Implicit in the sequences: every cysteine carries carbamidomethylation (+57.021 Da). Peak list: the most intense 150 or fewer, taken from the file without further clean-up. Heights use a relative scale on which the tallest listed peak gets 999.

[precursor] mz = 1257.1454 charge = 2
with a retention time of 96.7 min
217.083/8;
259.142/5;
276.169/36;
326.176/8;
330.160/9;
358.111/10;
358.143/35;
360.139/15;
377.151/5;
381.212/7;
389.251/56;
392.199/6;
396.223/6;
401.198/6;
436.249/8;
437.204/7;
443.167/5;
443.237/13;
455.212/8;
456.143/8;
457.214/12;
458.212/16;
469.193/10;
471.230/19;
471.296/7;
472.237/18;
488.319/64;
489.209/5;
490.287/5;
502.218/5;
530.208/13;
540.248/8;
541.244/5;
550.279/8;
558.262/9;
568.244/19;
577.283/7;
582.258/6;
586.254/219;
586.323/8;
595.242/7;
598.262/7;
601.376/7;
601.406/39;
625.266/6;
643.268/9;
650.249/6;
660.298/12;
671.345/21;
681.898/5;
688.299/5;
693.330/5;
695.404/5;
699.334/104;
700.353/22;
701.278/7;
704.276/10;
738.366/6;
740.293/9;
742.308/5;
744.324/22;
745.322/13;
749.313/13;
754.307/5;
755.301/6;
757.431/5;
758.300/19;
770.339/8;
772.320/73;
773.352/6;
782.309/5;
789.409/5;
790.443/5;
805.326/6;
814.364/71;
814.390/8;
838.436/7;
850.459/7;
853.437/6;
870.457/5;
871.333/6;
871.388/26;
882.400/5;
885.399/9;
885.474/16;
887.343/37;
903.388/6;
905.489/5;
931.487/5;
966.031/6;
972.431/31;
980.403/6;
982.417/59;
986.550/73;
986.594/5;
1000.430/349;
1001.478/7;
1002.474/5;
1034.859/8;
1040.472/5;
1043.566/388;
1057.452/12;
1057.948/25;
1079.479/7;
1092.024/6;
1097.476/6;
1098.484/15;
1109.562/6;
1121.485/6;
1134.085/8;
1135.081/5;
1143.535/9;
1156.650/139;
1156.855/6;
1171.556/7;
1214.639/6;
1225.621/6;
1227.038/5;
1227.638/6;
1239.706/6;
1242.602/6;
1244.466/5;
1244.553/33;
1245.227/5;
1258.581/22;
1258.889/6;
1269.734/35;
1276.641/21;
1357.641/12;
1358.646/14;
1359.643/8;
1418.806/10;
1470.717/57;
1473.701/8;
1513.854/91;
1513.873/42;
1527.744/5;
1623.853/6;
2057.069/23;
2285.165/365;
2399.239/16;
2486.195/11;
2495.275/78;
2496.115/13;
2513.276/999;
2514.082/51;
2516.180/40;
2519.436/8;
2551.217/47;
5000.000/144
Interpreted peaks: [(259.142, "y2-NH3"), (276.169, "y2"), (326.176, "b3"), (358.143, "internal PME"), (389.251, "y3"), (443.167, "internal GPCQ"), (457.214, "b4"), (471.230, "internal LPME"), (471.296, "y4-NH3"), (488.319, "y4"), (558.262, "a5"), (568.244, "b5-H2O"), (586.254, "b5"), (601.406, "y5"), (671.345, "a6"), (699.334, "b6"), (757.431, "y13^2+"), (814.364, "b7"), (850.459, "y15^2+"), (871.388, "b8"), (972.431, "a9"), (982.417, "b9-H2O"), (986.550, "y8"), (1000.430, "b9"), (1043.566, "y9"), (1079.479, "b10-H2O"), (1097.476, "b10"), (1134.085, "y20-H2O^2+"), (1156.650, "y10"), (1244.553, "b11"), (1269.734, "y11"), (1357.641, "b12"), (1358.646, "b12 13C"), (1359.643, "b12 13C2"), (1470.717, "b13"), (1513.854, "y13"), (1527.744, "b14"), (2057.069, "y18"), (2285.165, "y20"), (2513.276, "precursor")]
Putative IDs:
1. DLPMEIDGEPFLLGPCQIVITR (0.99)
Mods: only the fixed ones; Formula: C112H181N27O34S2; Share of listed intensity explained: 72%; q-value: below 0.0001; Stretches of unproven order: D1-L2, P15-Q17, T21-R22

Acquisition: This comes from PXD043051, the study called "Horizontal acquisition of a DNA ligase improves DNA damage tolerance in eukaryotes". Species sampled: Adineta vaga. The protease used was trypsin. The mass spectrometer used for acquisition was timsTOF Pro.